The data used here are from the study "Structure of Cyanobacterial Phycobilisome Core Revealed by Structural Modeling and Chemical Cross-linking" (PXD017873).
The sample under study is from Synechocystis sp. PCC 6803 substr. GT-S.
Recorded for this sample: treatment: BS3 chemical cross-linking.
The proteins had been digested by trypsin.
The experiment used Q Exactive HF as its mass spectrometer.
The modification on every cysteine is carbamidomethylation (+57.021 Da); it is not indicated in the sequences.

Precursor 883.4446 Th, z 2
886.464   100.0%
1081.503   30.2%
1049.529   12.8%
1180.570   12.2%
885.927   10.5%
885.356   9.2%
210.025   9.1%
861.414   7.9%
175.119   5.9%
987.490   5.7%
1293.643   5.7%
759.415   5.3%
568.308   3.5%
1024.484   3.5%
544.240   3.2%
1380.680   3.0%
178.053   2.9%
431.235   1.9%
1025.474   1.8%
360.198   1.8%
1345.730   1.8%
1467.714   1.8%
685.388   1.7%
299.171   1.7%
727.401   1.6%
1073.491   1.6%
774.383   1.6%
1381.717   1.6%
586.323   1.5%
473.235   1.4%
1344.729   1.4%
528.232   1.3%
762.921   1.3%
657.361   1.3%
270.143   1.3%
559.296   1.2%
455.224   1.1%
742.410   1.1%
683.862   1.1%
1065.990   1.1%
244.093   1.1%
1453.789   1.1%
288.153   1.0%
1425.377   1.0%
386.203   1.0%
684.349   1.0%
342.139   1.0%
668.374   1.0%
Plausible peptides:
1. LGQSSLVGYSNTQAANR | 99%
PTMs: none
Elemental formula: C73H120N24O27
Calculated monoisotopic mass: 1764.8755 Da
Error: -0.5 ppm
Matched intensity: 34%
Bond coverage: 12 of 16
Protein match: Phycobilisome 8.9 kDa linker polypeptide, phycocyanin-associated, rod (cpcD, P73202)
Position in protein: 2-18
Peak annotations:
- 175.12: y1
- 360.20: y3
- 431.24: y4
- 559.30: y5
- 774.38: y7
- 861.41: y8
- 1024.48: y9
- 1081.50: y10
- 1180.57: y11
- 1293.64: y12
- 1380.68: y13
- 1467.71: y14
- 299.17: b3
- 386.20: b4
- 473.24: b5
- 586.32: b6
- 685.39: b7
- 742.41: b8
- 455.22: b5-H2O
- 568.31: b6-H2O
- 270.14: internal SSL-H2O
- 288.15: internal SSL